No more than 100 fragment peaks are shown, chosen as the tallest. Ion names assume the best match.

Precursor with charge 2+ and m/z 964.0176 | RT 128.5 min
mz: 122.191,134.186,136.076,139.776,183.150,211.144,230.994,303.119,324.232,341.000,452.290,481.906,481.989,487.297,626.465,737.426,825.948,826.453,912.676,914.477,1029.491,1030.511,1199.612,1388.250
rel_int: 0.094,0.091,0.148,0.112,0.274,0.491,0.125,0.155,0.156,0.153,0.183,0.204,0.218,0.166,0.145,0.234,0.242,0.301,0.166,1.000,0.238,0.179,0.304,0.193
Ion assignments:
  914.477 y8
  1199.612 y11
  825.948 y15++
  487.297 b4
  324.232 int. IPL
  452.290 int. PLIQ
  136.076 immonium Y
  826.453 y15++ M+1
Match: YIPLIQGIDPSLQAENR (confidence 90%)
Modifications: none | Formula: C86H139N23O27 | Calculated mass: 1926.0211 Da | Bonds covered: 4 of 16 | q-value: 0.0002 | Precursor neutral mass: 1926.021 Da | Order taken from the database: Y1-I2, P3-L4, I5-Q6, G7-D9, P10-R17

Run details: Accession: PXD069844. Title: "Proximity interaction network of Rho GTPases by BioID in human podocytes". The material is from Homo sapiens. Digestion protease: trypsin. The mass spectrometer used for acquisition was Orbitrap Fusion.